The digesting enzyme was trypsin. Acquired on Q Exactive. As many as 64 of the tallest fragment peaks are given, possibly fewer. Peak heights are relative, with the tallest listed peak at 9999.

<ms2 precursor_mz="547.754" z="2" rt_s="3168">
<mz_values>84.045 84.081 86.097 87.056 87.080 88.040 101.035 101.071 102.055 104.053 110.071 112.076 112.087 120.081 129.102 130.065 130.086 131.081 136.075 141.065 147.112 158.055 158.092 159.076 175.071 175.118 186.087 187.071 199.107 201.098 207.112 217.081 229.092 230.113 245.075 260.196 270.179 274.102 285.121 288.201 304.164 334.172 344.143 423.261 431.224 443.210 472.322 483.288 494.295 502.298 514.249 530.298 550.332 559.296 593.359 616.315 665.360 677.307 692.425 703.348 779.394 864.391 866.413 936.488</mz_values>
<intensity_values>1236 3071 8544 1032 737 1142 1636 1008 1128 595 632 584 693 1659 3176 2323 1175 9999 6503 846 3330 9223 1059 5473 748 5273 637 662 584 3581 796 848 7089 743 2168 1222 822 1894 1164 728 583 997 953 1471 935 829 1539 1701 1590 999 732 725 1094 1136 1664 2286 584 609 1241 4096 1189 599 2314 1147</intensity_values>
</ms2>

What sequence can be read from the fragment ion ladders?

Precursor at m/z 547.754 and 2+, hence neutral mass 1093.493 Da.

y fragments, read from the C-terminus, starting with one water and one proton (19.018):
y1 175.118: +156.100 = R
y 559.296: +384.178 = an open gap
y 616.315: +57.019 = G
y 703.348: +87.033 = S
y 866.413: +163.065 = Y
End of the y ladder to MH+: 228.09 = tentatively M + P, or N + N, order unknown

The b series is read from the N-terminus and starts from a proton (1.007):
b1 101.035: +100.028 = G with the terminal +43.01
b2 158.055: +57.020 = G
b3 229.092: +71.037 = A

What the steps support is [Carbamyl]-GGAYSG[384.178 Da]R; they leave the rest open.

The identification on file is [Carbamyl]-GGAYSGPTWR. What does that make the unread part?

384.178: PTW, 384.180 by calculation
Its calculated mass is 1093.494 Da, and the precursor gives 1093.493.

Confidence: fairly high
Fragment annotation: 175.12 [y1], 559.30 [y4], 616.32 [y5], 703.35 [y6], 866.41 [y7], 101.04 [b1], 158.06 [b2], 229.09 [b3], 158.09 [y1-NH3], 201.10 [a3], 112.09 [R-NH3 immonium], 136.08 [Y immonium]